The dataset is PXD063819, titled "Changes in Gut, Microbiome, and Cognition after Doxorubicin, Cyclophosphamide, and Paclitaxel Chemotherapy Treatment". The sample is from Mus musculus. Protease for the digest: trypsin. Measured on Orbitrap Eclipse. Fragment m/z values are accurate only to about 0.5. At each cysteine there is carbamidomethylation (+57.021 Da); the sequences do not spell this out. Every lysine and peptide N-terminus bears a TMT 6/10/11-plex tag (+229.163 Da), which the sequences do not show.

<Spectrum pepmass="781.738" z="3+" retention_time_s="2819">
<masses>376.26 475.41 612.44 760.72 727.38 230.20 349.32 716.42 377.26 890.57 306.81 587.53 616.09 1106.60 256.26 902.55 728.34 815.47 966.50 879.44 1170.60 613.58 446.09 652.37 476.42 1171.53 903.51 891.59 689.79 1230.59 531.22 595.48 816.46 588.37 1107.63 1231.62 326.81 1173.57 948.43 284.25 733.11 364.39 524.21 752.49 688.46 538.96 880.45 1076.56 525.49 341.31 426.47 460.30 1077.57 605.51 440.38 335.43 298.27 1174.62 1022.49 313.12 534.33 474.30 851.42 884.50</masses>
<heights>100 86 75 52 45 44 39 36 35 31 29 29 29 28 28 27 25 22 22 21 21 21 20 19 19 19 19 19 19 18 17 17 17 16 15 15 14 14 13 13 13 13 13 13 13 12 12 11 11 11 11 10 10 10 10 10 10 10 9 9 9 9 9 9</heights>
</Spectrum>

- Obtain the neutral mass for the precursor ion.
  First m/z − 1.00728, then × 3: 2342.192 Da.

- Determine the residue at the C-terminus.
  Lysine, symbol K.

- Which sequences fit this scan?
  FM[Oxidation]AGQVSFGPWYDHVK
Match confidence: 99%
Also possible: none

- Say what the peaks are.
  y1 = 376.26 | y2 = 475.41 | y3 = 612.44 | y4 or b11++ = 727.38 | a1 = 349.32 | y5 = 890.57 | y3++ = 306.81 | y7++ = 587.53 | y8++ = 616.09 | b7 = 966.50 | b6 = 879.44 | b9 = 1170.60 | y3 13C = 613.58 | b4 = 652.37 | y2 13C = 476.42 | b9 13C = 1171.53 | y5 13C = 891.59 | y8 = 1230.59 | y8 13C = 1231.62 | y7 = 1173.57 | y10++ = 733.11 | y4++ = 364.39 | b2 = 524.21 | y6++ = 538.96 | b6 13C = 880.45 | y6 = 1076.56 | y7 13C = 1174.62